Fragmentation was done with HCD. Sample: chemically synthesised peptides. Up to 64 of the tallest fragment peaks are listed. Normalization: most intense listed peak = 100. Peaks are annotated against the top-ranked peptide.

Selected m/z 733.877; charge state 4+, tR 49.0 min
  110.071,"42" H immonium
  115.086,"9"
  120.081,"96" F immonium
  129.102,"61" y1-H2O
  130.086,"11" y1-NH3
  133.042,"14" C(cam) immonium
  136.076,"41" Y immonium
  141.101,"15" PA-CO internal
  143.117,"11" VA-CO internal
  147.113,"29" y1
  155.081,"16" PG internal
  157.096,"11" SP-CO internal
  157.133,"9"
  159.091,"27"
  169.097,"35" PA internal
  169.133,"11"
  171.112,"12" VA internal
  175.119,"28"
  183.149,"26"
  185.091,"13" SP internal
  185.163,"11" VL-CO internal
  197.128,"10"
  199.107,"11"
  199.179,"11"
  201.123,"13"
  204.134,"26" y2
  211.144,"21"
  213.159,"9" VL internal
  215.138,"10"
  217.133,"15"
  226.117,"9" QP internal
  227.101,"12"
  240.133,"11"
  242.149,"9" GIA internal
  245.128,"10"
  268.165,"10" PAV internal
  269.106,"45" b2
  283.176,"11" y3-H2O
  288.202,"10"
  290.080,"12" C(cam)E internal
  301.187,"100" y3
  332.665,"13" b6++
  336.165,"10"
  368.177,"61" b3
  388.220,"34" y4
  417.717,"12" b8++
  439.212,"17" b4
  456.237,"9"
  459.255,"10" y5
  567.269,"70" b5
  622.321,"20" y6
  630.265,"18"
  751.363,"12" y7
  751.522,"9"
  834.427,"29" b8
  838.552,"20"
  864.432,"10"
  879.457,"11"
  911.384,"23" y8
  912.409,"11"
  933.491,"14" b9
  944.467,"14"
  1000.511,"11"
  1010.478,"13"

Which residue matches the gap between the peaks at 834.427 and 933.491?
The match is valine (V): gap 99.064, residue mass 99.068.

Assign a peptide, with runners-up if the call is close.
MHVAQPAVVLASSRGIASFVC(cam)EYASPGK [99%]

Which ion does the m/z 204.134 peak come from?
m/z 204.134 is due to y2, that is, the last 2 residues (GK), charge 1+.